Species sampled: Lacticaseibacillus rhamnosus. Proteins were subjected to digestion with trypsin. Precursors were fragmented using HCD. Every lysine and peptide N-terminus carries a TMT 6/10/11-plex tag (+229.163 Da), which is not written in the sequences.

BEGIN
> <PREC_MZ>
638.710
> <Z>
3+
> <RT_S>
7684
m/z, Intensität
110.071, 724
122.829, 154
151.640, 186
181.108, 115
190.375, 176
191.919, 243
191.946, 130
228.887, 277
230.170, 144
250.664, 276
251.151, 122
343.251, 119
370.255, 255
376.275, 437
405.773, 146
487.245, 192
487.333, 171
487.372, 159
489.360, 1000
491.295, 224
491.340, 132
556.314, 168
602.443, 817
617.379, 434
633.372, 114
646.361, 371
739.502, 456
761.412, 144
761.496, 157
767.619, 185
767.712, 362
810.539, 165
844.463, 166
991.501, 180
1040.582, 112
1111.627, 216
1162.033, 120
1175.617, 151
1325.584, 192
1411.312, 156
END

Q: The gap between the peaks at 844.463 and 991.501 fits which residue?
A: Taking the difference yields 147.038, in agreement with methionine (M) with oxidation, residue mass 147.035.

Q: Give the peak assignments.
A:
376.275,y1 +K
489.360,y2 +L
602.443,y3 +L
739.502,y4 +H
370.255,y4++
810.539,y5 +A
405.773,y5++
646.361,b4
844.463,b6 +PT
991.501,b7 +M[Oxidation]
1175.617,b9 +LA
1040.582,b8-CH4SO
617.379,precursor-CH4SO+++
251.151,internal HL
110.071,imm. H
230.170,tag ion

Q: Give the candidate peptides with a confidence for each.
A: DLTSPTM[Oxidation]LAHLLK
Estimated confidence: 0.98

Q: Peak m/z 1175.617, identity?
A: What appears at m/z 1175.617 is b9, namely the first 9 residues (DLTSPTMLA), charge 1+.